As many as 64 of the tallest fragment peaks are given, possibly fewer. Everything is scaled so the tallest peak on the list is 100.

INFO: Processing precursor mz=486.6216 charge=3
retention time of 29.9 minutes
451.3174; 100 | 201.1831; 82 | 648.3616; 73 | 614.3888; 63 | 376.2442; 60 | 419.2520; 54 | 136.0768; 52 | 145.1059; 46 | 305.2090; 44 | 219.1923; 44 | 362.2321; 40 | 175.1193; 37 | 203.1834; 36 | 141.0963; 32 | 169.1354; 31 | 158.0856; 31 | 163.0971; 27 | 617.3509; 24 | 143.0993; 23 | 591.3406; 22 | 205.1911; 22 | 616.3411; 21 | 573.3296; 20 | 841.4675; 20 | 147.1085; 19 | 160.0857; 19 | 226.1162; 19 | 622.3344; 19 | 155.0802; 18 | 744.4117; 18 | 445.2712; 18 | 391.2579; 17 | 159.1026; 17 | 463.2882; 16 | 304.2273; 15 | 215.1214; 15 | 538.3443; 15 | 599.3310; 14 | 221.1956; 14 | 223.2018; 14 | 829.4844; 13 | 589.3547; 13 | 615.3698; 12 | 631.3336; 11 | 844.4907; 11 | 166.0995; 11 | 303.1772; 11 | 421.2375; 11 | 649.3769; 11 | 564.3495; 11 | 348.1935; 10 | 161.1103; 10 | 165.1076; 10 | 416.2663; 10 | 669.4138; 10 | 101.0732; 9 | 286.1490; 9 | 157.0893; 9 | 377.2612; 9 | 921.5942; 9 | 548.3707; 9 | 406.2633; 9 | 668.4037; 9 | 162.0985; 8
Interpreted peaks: 136.0768 (imm. Y); 376.2442 (b1); 445.2712 (b2-H2O); 451.3174 (y1); 463.2882 (b2); 573.3296 (b3-H2O); 591.3406 (b3); 614.3888 (y2); 631.3336 (b4-NH3); 648.3616 (b4); 844.4907 (b6)
Likeliest peptide: [iTRAQ8plex]-ASQGPVYK[iTRAQ8plex] [near certain, 99%]
PTMs: an iTRAQ 8-plex tag on the N-terminus and an iTRAQ 8-plex tag on K8; Elemental formula: C52[13C]14H108N16[15N]2O18; Cleavages seen: 6 of 7; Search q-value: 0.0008; Protein match: Calcium-regulated heat-stable protein 1 (CARHSP1, Q9Y2V2); Location: 57-64; Taxon: Homo sapiens; Measured neutral mass: 1456.843 Da

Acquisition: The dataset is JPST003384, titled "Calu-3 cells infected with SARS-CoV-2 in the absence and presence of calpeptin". The sample derives from Homo sapiens. Digest: trypsin. For these measurements the instrument was TripleTOF 5600.